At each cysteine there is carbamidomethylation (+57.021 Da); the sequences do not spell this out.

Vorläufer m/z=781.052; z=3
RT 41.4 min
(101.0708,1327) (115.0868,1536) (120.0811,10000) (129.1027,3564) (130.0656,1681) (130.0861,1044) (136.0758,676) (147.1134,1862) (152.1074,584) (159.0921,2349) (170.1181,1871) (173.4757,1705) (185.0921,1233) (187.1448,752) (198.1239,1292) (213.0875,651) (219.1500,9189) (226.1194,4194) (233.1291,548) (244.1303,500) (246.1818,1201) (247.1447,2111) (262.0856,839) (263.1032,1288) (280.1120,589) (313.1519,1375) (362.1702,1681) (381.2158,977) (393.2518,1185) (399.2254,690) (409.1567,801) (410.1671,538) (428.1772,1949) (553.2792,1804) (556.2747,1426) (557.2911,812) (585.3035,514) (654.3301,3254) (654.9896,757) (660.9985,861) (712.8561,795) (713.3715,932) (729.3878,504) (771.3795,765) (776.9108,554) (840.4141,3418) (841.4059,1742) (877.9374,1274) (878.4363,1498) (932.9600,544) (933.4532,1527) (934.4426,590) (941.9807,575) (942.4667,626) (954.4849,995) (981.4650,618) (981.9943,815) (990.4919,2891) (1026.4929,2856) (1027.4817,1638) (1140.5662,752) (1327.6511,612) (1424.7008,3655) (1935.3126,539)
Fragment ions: imm Q = 101.0708 | imm F = 120.0811 | y1-H2O = 129.1027 | y1-NH3 = 130.0861 | y1 = 147.1134 | imm W = 159.0921 | int PS = 185.0921 | int PQ-CO = 198.1239 | int DP = 213.0875 | a2 = 219.1500 | int PQ = 226.1194 | int DK = 244.1303 | y2 = 246.1818 | b2 = 247.1447 | int TC = 262.0856 | int FD = 263.1032 | int PQS = 313.1519 | b3 = 362.1702 | int PSK(hib)-H2O = 381.2158 | y3 = 393.2518 | int PSK(hib) = 399.2254 | int TCF = 409.1567 | int DPQS = 428.1772 | y4 = 553.2792 | int PQSDK = 556.2747 | int PSK(hib)W = 585.3035 | y5 = 654.3301 | y10²⁺ = 712.8561 | int PSK(hib)WW = 771.3795 | y11²⁺ = 776.9108 | y6 = 840.4141 | y13²⁺ = 877.9374 | y13²⁺+i = 878.4363 | y14-H2O²⁺ = 932.9600 | y14-NH3²⁺ = 933.4532 | y15²⁺ = 990.4919 | y7 = 1026.4929 | y9 = 1327.6511 | y10 = 1424.7008
Likeliest peptide: VFDPQSDKPSK(hib)WWTCFVK
Confidence: 85%
Close rivals: something unlisted (confidence 15%)
Mods: hydroxyisobutyrylation on K11
Cleavages seen: 13 of 17
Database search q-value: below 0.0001
Source protein: Actin-related protein 2/3 complex subunit 3 (Arpc3, Q9JM76)
Position in protein: 148-165
Order not shown by the fragments: V1-F2, P4-Q5, S6-D7, S10-K11

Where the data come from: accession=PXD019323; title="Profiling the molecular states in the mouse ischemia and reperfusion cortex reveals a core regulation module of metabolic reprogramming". Sampled organism(s): Mus musculus. The peptides come from proteins digested with trypsin. Instrument = Q Exactive Plus; fragmentation = HCD.